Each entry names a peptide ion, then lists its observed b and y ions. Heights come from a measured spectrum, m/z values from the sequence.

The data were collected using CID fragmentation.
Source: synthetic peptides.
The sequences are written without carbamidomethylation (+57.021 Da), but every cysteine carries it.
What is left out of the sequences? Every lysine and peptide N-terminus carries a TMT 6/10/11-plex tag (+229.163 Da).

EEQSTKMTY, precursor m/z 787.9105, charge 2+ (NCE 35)
646.850 (int. 100) "b7++"
697.374 (int. 88) "b8++"
581.329 (int. 79) "b6++"
771.427 (int. 35) "y4"
488.255 (int. 33) "b2"
1087.566 (int. 29) "y7"
959.507 (int. 25) "y6"
1216.608 (int. 25) "y8"
359.213 (int. 23) "b1"
616.314 (int. 23) "b3"
872.475 (int. 13) "y5"
703.346 (int. 10) "b4"
804.394 (int. 8) "b5"
608.808 (int. 4) "y8++"
1161.652 (int. 2) "b6"

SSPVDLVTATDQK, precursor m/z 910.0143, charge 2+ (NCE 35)
715.382 (int. 100) "b5"
1104.646 (int. 76) "y8"
504.334 (int. 59) "y2"
1315.694 (int. 49) "b11"
892.494 (int. 36) "y6"
1415.794 (int. 21) "y11"
828.466 (int. 20) "b6"
927.535 (int. 19) "b7"
791.446 (int. 15) "y5"
991.562 (int. 15) "y7"
1219.673 (int. 14) "y9"
720.409 (int. 13) "y4"
376.276 (int. 12) "y1"
404.234 (int. 12) "b2"
600.355 (int. 8) "b4"
619.361 (int. 7) "y3"
1099.620 (int. 7) "b9"
1028.583 (int. 6) "b8"
1502.826 (int. 6) "y12"
317.202 (int. 5) "b1"
1443.753 (int. 5) "b12"
1200.667 (int. 4) "b10"
1318.742 (int. 1) "y10"

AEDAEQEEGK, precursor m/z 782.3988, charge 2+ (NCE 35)
545.277 (int. 100) "b3"
1019.521 (int. 89) "y7"
433.297 (int. 34) "y2"
1131.500 (int. 27) "b8"
745.357 (int. 26) "b5"
1002.458 (int. 26) "b7"
562.340 (int. 22) "y3"
819.441 (int. 18) "y5"
1134.548 (int. 16) "y8"
430.250 (int. 14) "b2"
691.382 (int. 14) "y4"
873.415 (int. 14) "b6"
616.314 (int. 10) "b4"
948.484 (int. 10) "y6"
1263.590 (int. 8) "y9"
301.207 (int. 6) "b1"
376.276 (int. 6) "y1"
1188.522 (int. 4) "b9"

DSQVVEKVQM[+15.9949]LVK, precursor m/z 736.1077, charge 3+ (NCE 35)
672.400 (int. 100) "b8++"
376.276 (int. 75) "y1"
622.866 (int. 50) "b7++"
916.024 (int. 50) "b12++"
588.428 (int. 25) "y3"
660.428 (int. 25) "y7++"
809.947 (int. 25) "b10++"
866.489 (int. 25) "b11++"
887.467 (int. 25) "b6"
931.563 (int. 25) "y12++"